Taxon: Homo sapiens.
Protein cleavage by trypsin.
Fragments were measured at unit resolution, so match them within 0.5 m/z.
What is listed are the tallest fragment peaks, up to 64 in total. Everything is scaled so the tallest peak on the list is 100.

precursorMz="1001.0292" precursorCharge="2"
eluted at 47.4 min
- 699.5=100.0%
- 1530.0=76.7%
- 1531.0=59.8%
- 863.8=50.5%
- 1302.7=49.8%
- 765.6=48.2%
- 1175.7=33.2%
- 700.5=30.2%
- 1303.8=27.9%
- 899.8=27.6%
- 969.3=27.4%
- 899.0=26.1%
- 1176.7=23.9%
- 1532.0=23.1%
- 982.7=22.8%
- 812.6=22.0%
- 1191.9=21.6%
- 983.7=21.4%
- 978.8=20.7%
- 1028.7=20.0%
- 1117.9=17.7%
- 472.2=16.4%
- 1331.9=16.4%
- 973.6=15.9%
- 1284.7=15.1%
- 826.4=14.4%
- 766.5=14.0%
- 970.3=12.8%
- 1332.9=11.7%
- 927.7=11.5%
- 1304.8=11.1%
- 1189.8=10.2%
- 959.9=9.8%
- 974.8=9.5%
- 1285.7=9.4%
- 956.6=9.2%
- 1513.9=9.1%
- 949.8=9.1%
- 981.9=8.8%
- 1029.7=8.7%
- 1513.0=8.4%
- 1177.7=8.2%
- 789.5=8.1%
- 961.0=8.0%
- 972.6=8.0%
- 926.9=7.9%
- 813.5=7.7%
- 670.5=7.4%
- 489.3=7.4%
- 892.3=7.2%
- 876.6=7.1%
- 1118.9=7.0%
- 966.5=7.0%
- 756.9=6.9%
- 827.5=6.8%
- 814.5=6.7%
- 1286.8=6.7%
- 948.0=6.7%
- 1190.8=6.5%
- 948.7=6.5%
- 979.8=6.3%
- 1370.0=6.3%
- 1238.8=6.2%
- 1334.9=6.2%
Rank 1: GM(+15.99)APVPTGVFTDIPISNIR
Confidence in the match: 0.99
Mods: oxidation on M2
Molecular formula: C89H145N23O27S
Mass error: +1.9 ppm
Share of listed intensity explained: 65%
Bonds covered: 11 of 18
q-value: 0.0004
Protein: Dihydrolipoyllysine-residue acetyltransferase component of pyruvate dehydrogenase complex, mitochondrial (DLAT, P10515)
Measured neutral mass: 2000.044 Da
Termini: one end was not made by the enzyme
Residues the ladder does not order: P4-V5, P6-T7, G8-V9, P14-I15, S16-R19
Peak labels:
  489.3 y4
  699.5 y6
  812.6 y7
  927.7 y8
  1028.7 y9
  1175.7 y10
  1331.9 y12
  1530.0 y14
  765.6 y14^2+
  863.8 y16^2+
  899.0 y17^2+
  972.6 y18^2+
  472.2 b5
  670.5 b7
  826.4 b9
  973.6 b10
  1302.7 b13
  1284.7 b13-H2O
  1513.0 b15 or y14-NH3
  700.5 y6 13C
  813.5 y7 13C
  827.5 b9 13C
  974.8 b10 13C
  1029.7 y9 13C
  1176.7 y10 13C
  1285.7 b13-H2O 13C
  1303.8 b13 13C
  1332.9 y12 13C
  1531.0 y14 13C